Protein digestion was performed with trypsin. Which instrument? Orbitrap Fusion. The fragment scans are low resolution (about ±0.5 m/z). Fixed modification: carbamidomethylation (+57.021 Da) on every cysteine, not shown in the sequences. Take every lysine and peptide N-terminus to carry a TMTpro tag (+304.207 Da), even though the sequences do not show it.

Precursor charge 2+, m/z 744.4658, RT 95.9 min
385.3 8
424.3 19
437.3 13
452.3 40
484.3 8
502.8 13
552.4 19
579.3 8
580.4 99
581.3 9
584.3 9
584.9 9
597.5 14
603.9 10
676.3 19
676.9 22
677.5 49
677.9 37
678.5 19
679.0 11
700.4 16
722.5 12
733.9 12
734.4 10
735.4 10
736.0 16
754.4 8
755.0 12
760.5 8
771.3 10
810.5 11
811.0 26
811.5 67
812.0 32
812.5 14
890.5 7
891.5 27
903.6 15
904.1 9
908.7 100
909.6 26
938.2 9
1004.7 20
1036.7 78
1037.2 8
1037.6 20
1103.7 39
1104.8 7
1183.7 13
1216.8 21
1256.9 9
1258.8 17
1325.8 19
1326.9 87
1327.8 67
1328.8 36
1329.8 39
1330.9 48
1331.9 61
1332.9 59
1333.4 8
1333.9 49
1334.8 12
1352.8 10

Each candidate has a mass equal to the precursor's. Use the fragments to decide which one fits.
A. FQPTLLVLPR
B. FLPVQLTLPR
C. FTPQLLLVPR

It's A: FQPTLLVLPR.

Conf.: 0.99
Fragment ions:
mz,ion
385.3,y3
484.3,y4
597.5,y5
811.5,y7
908.7,y8
1036.7,y9
452.3,b1
580.4,b2
677.5,b3
891.5,b5
1004.7,b6
1103.7,b7
1216.8,b8
579.3,y5-H2O
890.5,y8-H2O
760.5,b4-H2O
424.3,a1
552.4,a2
735.4,prec-H2O(2+)
581.3,b2 M+1
909.6,y8 M+1
1104.8,b7 M+1